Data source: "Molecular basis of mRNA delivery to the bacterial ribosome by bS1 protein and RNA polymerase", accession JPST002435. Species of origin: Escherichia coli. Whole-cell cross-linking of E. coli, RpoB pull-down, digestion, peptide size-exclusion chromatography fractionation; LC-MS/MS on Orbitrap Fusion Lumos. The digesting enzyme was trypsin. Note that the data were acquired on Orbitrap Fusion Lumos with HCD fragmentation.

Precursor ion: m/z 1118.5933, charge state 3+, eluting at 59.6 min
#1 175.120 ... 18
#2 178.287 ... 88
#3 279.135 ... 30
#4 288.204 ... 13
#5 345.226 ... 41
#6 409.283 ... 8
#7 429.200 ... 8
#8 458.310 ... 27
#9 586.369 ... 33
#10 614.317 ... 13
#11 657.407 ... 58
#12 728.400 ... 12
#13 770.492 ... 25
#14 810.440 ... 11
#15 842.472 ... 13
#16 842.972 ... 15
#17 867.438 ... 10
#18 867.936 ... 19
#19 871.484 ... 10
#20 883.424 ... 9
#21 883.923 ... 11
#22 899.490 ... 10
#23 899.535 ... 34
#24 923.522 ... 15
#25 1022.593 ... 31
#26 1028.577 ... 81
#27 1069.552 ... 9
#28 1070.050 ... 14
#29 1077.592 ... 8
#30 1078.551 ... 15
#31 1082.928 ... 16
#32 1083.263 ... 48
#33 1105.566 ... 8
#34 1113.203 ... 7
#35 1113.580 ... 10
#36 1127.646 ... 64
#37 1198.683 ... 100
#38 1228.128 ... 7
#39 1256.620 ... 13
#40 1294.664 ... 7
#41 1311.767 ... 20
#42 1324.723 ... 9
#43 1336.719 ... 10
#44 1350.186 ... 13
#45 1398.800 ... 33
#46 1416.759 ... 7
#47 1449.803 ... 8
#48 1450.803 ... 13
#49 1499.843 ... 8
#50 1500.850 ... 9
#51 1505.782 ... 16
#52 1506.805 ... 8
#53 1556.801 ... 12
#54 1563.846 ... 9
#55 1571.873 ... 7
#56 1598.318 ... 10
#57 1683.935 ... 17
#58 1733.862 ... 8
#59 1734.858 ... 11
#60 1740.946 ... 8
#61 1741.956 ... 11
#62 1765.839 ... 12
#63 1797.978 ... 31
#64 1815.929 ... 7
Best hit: not identified